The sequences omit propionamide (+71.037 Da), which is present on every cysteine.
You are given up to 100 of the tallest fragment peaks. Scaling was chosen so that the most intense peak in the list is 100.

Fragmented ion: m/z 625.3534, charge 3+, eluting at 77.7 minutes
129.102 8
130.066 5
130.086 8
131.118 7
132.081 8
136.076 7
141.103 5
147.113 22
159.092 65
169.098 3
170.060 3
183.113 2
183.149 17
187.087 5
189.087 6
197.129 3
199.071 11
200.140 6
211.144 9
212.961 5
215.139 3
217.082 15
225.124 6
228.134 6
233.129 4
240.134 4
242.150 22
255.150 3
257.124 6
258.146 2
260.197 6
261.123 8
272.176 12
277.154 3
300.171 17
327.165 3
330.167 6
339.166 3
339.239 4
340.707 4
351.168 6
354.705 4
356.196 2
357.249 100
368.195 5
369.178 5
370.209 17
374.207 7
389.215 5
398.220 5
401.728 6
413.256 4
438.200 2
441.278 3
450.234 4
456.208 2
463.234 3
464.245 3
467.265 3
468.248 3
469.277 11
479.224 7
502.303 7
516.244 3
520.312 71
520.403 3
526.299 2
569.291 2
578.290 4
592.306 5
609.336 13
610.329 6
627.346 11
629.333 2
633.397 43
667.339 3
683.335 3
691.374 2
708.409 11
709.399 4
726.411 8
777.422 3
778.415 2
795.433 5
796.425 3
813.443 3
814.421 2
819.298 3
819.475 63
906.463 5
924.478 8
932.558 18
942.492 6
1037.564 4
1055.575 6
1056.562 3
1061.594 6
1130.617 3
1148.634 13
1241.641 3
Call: LQQVGTVSELWIYPIK [99%]
Monoisotopic mass: 1873.0349 Da; Matched intensity: 81%; Bonds covered: 14 of 15; Precursor neutral mass: 1873.038 Da; Residues whose order the peaks leave open: L1-Q2
Peak assignments:
ion	m/z
y3	357.25
y4	520.31
immonium W	159.09
y6	819.48
y5	633.40
y1	147.11
b2	242.15
y7	932.56
int PI-28	183.15
int LW	300.17
b3	370.21
int SE	217.08
b6-18	609.34
y9	1148.63
int LW-28	272.18
b7-18	708.41
b6	627.35
b4	469.28
int SE-18	199.07
int PI	211.14
b9-18	924.48
y1-18	129.10
int YP	261.12
y1-17	130.09
b7	726.41
int IYP	374.21
y4-18	502.30
immonium Y	136.08
b9	942.49
b2-17	225.12
int SE-28	189.09
y2	260.20
y8	1061.59
y6-17(2+)	401.73
int SEL	330.17
int QV	228.13
int QV-28	200.14
int QQ	257.12
b10	1055.58
b8-18	795.43
y3-18	339.24
int YP-28	233.13
int VGT-18	240.13
b10-18	1037.56
int LWI	413.26
int SELW	516.24
int IY	277.15
y9-18	1130.62
b8-17	796.43
b8	813.44
int WIY	463.23
b11	1241.64
b5	526.30
int QQV	356.20
int VGT	258.15

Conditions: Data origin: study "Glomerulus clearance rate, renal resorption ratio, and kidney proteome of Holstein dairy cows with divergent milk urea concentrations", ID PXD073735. Sample origin: Bos taurus. Recorded for this sample: strain: German Holstein; material: kidney cortex and medulla; medium: total mixed ration, 15% crude protein. The protease here was trypsin. The instrument in this experiment was Q Exactive HF.